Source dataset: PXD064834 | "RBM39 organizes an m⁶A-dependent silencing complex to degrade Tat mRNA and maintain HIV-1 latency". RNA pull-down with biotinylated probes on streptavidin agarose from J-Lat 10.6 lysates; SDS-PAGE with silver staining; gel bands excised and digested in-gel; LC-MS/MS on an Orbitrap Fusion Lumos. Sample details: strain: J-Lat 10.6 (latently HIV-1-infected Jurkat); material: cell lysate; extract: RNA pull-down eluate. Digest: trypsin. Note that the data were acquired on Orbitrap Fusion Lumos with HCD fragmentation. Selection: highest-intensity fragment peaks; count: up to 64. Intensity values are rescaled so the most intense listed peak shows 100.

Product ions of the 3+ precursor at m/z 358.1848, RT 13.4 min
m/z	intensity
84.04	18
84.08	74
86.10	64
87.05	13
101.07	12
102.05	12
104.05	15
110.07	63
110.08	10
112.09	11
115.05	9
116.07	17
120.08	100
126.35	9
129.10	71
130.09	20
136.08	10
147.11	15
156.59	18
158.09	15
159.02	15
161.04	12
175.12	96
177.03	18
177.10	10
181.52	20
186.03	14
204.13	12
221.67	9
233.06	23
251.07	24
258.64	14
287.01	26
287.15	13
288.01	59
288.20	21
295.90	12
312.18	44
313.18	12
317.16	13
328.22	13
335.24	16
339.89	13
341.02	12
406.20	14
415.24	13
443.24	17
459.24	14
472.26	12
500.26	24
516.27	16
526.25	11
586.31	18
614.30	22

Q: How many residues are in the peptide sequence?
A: It contains 11 residues.

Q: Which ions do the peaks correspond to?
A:
y(1)+ +R: 175.12
y(2)+ +H: 312.18
y(2)++: 156.59
y(3)+ +F: 459.24
y(4)+ +G: 516.27
y(4)++: 258.64
y(5)++ +G: 287.15
b(1)+ +(me2)-S: 116.07
b(5)+: 443.24
b(6)+ +G: 500.26
b(8)+ +GG: 614.30
y(1)-NH3+: 158.09
a(5)+: 415.24
a(6)+: 472.26
a(8)+: 586.31
immonium H: 110.07
immonium R-NH3: 112.09
immonium F: 120.08

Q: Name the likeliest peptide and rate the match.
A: (me2)-SRGGGGGGFHR (confidence 90%)

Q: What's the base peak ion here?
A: m/z 120.08 is identified as immonium F, representing the immonium ion of phenylalanine.